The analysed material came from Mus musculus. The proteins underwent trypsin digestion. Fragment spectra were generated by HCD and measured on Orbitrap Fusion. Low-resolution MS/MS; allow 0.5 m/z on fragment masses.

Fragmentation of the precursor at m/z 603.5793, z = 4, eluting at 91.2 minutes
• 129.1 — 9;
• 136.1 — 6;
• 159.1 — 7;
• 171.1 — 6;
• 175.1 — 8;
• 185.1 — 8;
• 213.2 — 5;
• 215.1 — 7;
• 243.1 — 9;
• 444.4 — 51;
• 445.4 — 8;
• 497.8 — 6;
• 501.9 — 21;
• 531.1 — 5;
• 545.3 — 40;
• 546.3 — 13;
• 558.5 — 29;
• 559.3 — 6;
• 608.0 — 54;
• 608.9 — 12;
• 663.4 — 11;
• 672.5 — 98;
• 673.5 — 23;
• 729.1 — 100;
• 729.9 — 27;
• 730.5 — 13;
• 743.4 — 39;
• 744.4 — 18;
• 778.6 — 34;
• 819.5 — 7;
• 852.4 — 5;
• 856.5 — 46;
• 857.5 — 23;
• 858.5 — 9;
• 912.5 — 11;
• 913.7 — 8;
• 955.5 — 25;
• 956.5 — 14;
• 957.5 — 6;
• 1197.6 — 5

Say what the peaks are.
- 171.1: b3++
- 175.1: y1
- 444.4: y8++
- 501.9: y9++
- 545.3: y5
- 546.3: y5 isotope
- 558.5: y10++
- 608.0: y11++
- 663.4: y12-H2O++
- 672.5: y12++
- 729.1: y13++
- 743.4: b7
- 744.4: b7 isotope
- 778.6: y14++
- 856.5: b8
- 857.5: b8 isotope
- 955.5: b9
- 956.5: b9 isotope
- 1197.6: b11

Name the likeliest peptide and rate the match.
KVIEASDIVLEVLDARDPLGCR (near certain)

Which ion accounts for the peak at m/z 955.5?
m/z 955.5 is assigned as b9, that is, the first 9 residues (KVIEASDIV), charge 1+.

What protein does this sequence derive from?
Guanine nucleotide-binding protein-like 3 (Gnl3, Q8CI11), residues 134 to 155.